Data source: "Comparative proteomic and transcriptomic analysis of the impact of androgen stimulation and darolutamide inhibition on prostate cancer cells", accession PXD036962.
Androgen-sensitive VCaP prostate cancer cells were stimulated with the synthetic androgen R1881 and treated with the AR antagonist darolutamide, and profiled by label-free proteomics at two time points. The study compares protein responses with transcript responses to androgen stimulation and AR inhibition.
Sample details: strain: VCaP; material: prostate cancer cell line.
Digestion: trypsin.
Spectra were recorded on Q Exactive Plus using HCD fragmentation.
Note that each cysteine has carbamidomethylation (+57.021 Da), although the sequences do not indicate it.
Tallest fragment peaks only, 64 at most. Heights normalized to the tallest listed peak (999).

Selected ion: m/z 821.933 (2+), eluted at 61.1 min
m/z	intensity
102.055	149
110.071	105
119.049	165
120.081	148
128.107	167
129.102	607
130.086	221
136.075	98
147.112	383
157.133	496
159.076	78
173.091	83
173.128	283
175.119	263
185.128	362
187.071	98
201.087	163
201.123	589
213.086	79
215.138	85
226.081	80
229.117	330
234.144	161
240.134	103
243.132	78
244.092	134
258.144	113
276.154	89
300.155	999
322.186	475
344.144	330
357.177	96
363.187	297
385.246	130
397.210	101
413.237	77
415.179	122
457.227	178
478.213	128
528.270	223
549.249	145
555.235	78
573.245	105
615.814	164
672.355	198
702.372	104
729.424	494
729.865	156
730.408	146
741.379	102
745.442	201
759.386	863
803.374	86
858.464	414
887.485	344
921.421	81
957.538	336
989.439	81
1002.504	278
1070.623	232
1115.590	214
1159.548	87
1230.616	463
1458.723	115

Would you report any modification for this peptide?
Negative.

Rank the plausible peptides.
{"ALDIDLDKPLADSEK": 0.99}

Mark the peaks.
- 102.055: imm E
- 129.102: y_1-H2O
- 130.086: y_1-NH3
- 147.112: y_1
- 157.133: a_2
- 159.076: internal AD-CO
- 185.128: b_2
- 187.071: internal AD
- 201.123: internal LD-CO
- 229.117: internal LD
- 258.144: y_2-H2O
- 276.154: y_2
- 300.155: b_3
- 344.144: internal DID
- 363.187: y_3
- 385.246: a_4
- 397.210: internal PLAD
- 413.237: b_4
- 457.227: internal LDID
- 478.213: y_4
- 528.270: b_5
- 549.249: y_5
- 615.814: y_11²⁺
- 672.355: y_12²⁺
- 729.865: y_13²⁺
- 741.379: y_7-H2O
- 759.386: y_7
- 887.485: y_8
- 1002.504: y_9
- 1115.590: y_10
- 1230.616: y_11
- 1458.723: y_13